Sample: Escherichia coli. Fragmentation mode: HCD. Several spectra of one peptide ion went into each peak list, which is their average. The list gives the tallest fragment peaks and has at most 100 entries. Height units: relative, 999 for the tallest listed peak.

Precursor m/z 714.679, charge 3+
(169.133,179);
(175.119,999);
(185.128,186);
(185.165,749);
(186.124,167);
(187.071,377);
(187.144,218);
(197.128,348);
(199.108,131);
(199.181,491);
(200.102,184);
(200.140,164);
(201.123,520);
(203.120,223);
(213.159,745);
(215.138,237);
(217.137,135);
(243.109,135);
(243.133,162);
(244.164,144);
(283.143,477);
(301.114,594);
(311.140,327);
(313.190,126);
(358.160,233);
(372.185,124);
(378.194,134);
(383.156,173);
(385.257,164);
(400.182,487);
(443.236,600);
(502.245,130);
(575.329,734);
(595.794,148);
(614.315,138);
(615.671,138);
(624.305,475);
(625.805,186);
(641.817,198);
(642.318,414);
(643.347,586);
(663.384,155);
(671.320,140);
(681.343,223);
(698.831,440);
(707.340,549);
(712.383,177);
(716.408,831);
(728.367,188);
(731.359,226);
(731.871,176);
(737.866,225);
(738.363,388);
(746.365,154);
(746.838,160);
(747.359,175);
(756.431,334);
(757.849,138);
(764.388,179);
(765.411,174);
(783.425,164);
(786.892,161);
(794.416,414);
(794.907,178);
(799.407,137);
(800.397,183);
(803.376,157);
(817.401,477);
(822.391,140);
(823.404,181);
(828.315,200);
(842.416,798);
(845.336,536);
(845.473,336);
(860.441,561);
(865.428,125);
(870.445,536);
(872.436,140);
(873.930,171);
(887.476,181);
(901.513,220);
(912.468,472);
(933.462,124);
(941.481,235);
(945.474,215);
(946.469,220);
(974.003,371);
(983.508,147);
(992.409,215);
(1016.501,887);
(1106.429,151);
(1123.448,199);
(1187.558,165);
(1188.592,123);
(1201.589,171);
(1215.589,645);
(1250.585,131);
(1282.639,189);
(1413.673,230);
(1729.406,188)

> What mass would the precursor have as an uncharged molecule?
Applying (m/z − 1.00728) × 3 yields 2141.015 Da.

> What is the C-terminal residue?
R (arginine).

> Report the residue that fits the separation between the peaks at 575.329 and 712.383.
The gap is 137.054, which matches histidine (H), residue mass 137.059.

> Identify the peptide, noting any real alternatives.
1. N[+0.9840]ANVVMVMGGNAAEAHPVGFR (90%)
2. NAN[+0.9840]VVMVMGGNAAEAHPVGFR (5%)

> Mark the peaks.
175.119 (y1) | 575.329 (y5) | 301.114 (b3) | 707.340 (y14^2) | 400.182 (b4) | 912.468 (y8) | 187.071 (b2) | 1413.673 (y14) | 641.817 (y13^2) | 712.383 (y6) | 383.156 (b4-NH3) | 783.425 (y7) | 983.508 (y9) | 822.391 (y16^2) | 243.109 (GNA internal) | 313.190 (NVV internal) | 372.185 (a4)